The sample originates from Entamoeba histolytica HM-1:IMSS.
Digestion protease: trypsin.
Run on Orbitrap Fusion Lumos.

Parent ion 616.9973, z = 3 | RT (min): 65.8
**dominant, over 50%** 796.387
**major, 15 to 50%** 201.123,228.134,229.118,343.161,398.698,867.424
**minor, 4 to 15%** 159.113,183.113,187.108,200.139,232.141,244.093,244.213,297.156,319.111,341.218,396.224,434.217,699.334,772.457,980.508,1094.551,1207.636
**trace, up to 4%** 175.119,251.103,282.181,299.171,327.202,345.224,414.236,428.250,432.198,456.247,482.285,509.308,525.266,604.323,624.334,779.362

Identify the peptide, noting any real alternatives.
1. VENLSVLNLAPGC[Carbamidomethyl]HIGR (confidence 0.99)

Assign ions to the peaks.
159.113 (SV-CO internal) | 175.119 (y1) | 187.108 (SV internal) | 200.139 (NL-CO internal) | 201.123 (a2) | 228.134 (NL internal) | 229.118 (b2) | 232.141 (y2) | 244.093 (EN internal) | 282.181 (LAP internal) | 299.171 (NLA internal) | 327.202 (VLN internal) | 341.218 (LNL internal) | 343.161 (b3) | 345.224 (y3) | 396.224 (NLAP internal) | 398.698 (y7(2+)) | 414.236 (NLSV internal) | 428.250 (a4) | 434.217 (y8(2+)) | 456.247 (b4) | 482.285 (y4) | 525.266 (b5-H2O) | 604.323 (y11(2+)) | 624.334 (b6-H2O) | 699.334 (y6) | 779.362 (y7-NH3) | 796.387 (y7) | 867.424 (y8) | 980.508 (y9) | 1094.551 (y10) | 1207.636 (y11)

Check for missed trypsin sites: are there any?
Zero.

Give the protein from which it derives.
Large ribosomal subunit protein uL4 (EHI_194270, C4LZU1), residues 234 to 250 (other genes whose proteins hold it: 1).

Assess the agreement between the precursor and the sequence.
The calculated m/z comes out at 616.9965, for an error of +1.3 ppm.